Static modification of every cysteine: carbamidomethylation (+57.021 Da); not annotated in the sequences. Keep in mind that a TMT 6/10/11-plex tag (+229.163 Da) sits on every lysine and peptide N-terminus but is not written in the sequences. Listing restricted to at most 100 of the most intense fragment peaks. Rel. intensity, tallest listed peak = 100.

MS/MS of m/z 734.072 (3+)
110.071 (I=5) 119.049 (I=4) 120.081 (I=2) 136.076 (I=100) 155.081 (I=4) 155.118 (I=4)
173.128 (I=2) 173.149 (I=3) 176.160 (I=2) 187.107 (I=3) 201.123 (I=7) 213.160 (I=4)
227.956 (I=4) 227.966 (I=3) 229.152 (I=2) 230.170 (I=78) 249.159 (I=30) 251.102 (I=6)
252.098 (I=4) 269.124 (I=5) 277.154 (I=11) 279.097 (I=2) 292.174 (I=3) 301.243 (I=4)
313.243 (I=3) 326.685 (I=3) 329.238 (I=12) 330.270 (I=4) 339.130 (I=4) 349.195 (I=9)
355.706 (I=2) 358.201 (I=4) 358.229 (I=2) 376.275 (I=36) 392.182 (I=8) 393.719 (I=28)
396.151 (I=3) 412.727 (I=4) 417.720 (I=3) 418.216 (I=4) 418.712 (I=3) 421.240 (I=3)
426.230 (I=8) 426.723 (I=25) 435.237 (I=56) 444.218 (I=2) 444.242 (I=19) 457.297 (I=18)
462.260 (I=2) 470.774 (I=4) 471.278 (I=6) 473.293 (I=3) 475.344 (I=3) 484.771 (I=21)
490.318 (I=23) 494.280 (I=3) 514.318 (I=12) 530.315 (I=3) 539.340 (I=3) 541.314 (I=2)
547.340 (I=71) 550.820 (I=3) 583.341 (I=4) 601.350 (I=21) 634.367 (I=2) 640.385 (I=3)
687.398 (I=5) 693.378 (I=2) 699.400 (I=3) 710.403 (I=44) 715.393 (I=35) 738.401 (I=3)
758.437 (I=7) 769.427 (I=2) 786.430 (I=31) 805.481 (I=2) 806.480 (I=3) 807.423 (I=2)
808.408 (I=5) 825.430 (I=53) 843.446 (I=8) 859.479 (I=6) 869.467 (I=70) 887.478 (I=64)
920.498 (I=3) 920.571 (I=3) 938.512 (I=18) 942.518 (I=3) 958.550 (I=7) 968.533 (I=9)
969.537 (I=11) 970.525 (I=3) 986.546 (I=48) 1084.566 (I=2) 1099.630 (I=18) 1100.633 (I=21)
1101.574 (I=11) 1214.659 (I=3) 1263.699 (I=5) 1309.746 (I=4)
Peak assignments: y1 = 376.275, y2 = 490.318, y3 = 547.340, y4 = 710.403, y4²⁺ = 355.706, y5 = 825.430, y6 = 938.512, y7 = 1101.574, y8 = 1214.659, b1 = 329.238, b2 = 457.297, b3 = 514.318, b4 = 601.350, b5 = 715.393, b6 = 786.430, b7 = 887.478, b8 = 986.546, b9 = 1099.630, y2-NH3 = 473.293, y3-NH3 = 530.315, y4-NH3 = 693.378, y5-H2O = 807.423, y5-NH3 = 808.408, y6-H2O = 920.498, b4-H2O = 583.341, b7-H2O = 869.467, b8-H2O = 968.533, a1 = 301.243, a5 = 687.398, a6 = 758.437, a7 = 859.479, a8 = 958.550, int TV-CO = 173.128, int TV = 201.123, int VL = 213.160, int LY-CO = 249.159, int DY-CO = 251.102, int LY = 277.154, int DY = 279.097, int YID = 392.182, immonium Y = 136.076, whole tag = 230.170, b9 M+1 = 1100.633
Match: VQGSNATVLYIDYGNK
Probability: 99%
Next best: none
PTMs: only the fixed ones; Molecular formula: C93[13C]8H160N22[15N]2O30; Calculated monoisotopic mass: 2199.1941 Da; Intensity explained: 73%; Bonds covered: 15 of 15; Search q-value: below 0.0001; Source protein: Staphylococcal nuclease domain-containing protein 1 (Tudor-SN, Q9W0S7); Observed mass: 2199.194 Da; Stretches of unproven order: none

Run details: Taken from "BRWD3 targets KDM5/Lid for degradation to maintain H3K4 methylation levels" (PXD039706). Species: Drosophila melanogaster. The sample: material: embryos; time: 18-24 h after egg laying; extract: anti-HA immunoprecipitation; mixed conditions: BRWD3-HA IP and Oregon-R control IP, 3 replicates each. Proteins were subjected to digestion with trypsin. Fragmentation by HCD; spectra measured on Orbitrap Fusion.